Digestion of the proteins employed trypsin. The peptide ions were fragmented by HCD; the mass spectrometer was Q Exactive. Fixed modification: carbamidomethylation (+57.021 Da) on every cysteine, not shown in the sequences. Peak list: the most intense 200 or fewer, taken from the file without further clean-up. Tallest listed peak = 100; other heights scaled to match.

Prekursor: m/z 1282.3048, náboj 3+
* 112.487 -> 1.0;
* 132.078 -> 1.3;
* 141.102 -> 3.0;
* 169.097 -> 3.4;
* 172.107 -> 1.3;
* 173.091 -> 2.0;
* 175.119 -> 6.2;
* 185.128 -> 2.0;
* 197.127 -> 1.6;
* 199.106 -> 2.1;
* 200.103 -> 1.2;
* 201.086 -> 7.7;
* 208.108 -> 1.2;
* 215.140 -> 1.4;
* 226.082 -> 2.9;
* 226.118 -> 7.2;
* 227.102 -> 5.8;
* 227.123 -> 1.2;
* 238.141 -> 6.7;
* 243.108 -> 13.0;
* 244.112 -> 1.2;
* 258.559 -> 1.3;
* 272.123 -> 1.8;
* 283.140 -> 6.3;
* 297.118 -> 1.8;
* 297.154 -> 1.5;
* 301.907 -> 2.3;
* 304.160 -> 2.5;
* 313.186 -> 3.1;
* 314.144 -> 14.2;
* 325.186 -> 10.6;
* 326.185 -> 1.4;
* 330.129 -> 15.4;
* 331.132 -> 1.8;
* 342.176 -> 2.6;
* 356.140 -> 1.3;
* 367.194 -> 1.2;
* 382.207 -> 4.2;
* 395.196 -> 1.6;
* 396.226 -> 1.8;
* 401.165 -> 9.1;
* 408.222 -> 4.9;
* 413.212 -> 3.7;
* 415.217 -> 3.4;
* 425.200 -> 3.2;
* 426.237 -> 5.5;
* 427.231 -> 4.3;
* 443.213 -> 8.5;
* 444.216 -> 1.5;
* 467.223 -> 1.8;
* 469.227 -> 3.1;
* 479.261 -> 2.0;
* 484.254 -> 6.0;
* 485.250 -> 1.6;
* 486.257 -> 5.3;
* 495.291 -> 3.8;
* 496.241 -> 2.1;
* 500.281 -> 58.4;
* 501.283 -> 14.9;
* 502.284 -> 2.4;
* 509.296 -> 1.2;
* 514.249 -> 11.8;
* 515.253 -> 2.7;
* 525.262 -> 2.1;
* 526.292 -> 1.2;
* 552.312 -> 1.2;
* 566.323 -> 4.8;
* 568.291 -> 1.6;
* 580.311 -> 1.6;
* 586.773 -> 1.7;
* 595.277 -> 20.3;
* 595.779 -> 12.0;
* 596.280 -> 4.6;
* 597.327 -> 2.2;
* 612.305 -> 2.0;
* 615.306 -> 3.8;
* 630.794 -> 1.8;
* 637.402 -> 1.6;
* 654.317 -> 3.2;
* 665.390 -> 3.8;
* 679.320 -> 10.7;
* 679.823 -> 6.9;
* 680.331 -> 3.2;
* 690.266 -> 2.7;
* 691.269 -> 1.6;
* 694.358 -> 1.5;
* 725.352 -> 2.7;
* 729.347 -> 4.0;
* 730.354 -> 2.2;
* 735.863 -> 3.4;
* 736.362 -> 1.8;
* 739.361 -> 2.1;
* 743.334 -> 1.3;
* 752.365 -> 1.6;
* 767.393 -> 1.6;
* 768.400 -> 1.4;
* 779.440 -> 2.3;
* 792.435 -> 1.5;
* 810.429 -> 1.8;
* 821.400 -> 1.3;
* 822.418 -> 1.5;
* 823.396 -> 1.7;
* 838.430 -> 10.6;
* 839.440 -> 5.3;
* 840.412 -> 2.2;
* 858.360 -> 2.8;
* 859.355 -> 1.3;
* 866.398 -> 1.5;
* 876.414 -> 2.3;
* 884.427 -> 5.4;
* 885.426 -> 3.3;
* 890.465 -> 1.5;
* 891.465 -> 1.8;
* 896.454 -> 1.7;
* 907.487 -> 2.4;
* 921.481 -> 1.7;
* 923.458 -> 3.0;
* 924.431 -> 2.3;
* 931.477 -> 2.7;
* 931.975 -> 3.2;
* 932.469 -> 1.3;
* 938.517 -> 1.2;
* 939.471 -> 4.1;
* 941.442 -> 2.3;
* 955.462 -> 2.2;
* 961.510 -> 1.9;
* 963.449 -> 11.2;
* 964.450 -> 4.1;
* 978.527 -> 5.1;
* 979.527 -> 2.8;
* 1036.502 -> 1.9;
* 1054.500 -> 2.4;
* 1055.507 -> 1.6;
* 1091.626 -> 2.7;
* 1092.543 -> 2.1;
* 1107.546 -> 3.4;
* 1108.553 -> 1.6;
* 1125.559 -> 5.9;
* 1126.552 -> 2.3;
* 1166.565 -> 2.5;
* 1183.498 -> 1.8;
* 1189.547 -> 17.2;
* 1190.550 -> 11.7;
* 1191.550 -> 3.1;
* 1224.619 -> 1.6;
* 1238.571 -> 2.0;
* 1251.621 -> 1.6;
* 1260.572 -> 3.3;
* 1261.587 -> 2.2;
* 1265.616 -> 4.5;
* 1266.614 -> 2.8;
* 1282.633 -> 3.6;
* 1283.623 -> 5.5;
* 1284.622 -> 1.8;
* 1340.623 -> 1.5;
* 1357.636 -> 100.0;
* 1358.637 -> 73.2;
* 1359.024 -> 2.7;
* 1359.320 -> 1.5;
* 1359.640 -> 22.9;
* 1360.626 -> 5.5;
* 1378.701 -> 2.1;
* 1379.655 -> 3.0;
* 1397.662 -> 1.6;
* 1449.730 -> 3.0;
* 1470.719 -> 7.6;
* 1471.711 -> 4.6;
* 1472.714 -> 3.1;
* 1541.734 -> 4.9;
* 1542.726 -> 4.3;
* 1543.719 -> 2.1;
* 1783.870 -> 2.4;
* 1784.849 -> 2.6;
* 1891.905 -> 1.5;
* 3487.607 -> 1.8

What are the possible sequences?
AEEIAPQVTWGTNPGQVIAVNQAIPAPESFNDPVER
Reliability: high
Could also be: nothing close

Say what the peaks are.
| m/z | ion |
|---|---|
| 141.10 | int(AP-CO) |
| 169.10 | int(AP) |
| 172.11 | int(QA-CO) |
| 173.09 | a2 |
| 175.12 | y1 |
| 185.13 | int(IA) |
| 197.13 | int(PV) |
| 199.11 | int(PE-CO) |
| 200.10 | int(QA) |
| 201.09 | b2 |
| 226.12 | int(PQ) |
| 227.10 | int(PE) |
| 227.12 | int(PQ) isotope |
| 243.11 | int(NQ) |
| 244.11 | int(NQ) isotope |
| 283.14 | int(PGQ) |
| 297.15 | int(APQ) |
| 304.16 | y2 |
| 313.19 | int(QAI) |
| 314.14 | int(NQA) |
| 325.19 | int(PQV) |
| 330.13 | b3 |
| 331.13 | b3 isotope |
| 342.18 | int(VNQ) |
| 382.21 | int(PGQV) |
| 396.23 | int(APQV) |
| 413.21 | int(AVNQ) |
| 415.22 | a4 |
| 425.20 | b4-H2O |
| 426.24 | int(PQVT) |
| 427.23 | int(NQAI) |
| 443.21 | b4 |
| 444.22 | b4 isotope |
| 486.26 | a5 |
| 495.29 | int(PGQVI) |
| 496.24 | b5-H2O |
| 500.28 | y4 |
| 501.28 | y4 isotope |
| 502.28 | y4 2nd isotope |
| 514.25 | b5 |
| 515.25 | b5 isotope |
| 595.28 | y10^2 |
| 595.78 | y10^2 isotope |
| 596.28 | y10^2 2nd isotope |
| 615.31 | y5 |
| 630.79 | y11^2 |
| 679.32 | y12^2 |
| 679.82 | y12^2 isotope |
| 729.35 | y6 |
| 730.35 | y6 isotope |
| 735.86 | y13^2 |
| 736.36 | y13^2 isotope |
| 739.36 | b7 |
| 810.43 | a8 |
| 821.40 | b8-NH3 |
| 838.43 | b8 |
| 839.44 | b8 isotope |
| 876.41 | y7 |
| 939.47 | b9 |
| 963.45 | y8 |
| 964.45 | y8 isotope |
| 1107.55 | b10-H2O |
| 1108.55 | b10-H2O isotope |
| 1125.56 | b10 |
| 1189.55 | y10 |
| 1190.55 | y10 isotope |
| 1191.55 | y10 2nd isotope |
| 1224.62 | y23^2 |
| 1260.57 | y11 |
| 1265.62 | b12-H2O |
| 1266.61 | b12-H2O isotope |
| 1340.62 | y12-NH3 |
| 1357.64 | y12 |
| 1358.64 | y12 isotope |
| 1359.64 | y12 2nd isotope |
| 1379.66 | b13-H2O |
| 1397.66 | b13 |
| 1470.72 | y13 |
| 1471.71 | y13 isotope |
| 1472.71 | y13 2nd isotope |
| 1783.87 | y16 |

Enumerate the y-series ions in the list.
y1, y2, y4, y5, y6, y7, y8, y10, y11, y12, y13, y16 and y23.

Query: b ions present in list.
b2, b3, b4, b5, b7, b8, b9, b10 and b13.